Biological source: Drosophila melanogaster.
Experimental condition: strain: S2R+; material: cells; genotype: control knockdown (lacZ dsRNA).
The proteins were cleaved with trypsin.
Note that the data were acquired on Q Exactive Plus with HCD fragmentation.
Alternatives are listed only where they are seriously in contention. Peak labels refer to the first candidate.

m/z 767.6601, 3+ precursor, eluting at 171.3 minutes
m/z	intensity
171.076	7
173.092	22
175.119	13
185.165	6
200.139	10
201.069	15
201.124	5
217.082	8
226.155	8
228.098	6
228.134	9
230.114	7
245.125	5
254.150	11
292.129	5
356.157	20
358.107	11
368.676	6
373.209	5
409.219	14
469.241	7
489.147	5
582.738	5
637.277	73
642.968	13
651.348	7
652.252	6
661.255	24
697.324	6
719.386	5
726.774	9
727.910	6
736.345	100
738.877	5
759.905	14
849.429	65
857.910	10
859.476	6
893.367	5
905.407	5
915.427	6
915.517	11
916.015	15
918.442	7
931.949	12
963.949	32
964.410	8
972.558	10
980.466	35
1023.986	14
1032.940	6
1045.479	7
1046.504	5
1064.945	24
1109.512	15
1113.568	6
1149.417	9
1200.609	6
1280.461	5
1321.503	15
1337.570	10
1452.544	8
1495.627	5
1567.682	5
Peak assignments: 173.092 is b2; 175.119 is y1; 200.139 is internal-KA; 230.114 is b3; 358.107 is internal-C(+125.05)E; 368.676 is y5^2+; 409.219 is y3; 489.147 is internal-C(+125.05)EM; 637.277 is y4; 652.252 is b12-18^2+; 661.255 is b12^2+; 726.774 is b13^2+; 736.345 is y5; 849.429 is y6; 893.367 is b9; 905.407 is y14^2+; 964.410 is b10; 980.466 is y7; 1032.940 is y17-64^2+; 1064.945 is y17^2+; 1109.512 is y8; 1321.503 is b12; 1337.570 is y9; 1452.544 is b13; 1495.627 is y11
Call: TAGM(+15.99)DDKASAC(+125.05)EMLVC(+125.05)YAR - 99%
Calculated mass: 2299.9582 Da | Explained intensity: 59% | Source protein: FI07923p (Karybeta3, Q9VN44) | Location: 673-691 | Organism: Drosophila melanogaster | Order taken from the database: T1-A2, M4-D5, D6-A8, Y17-A18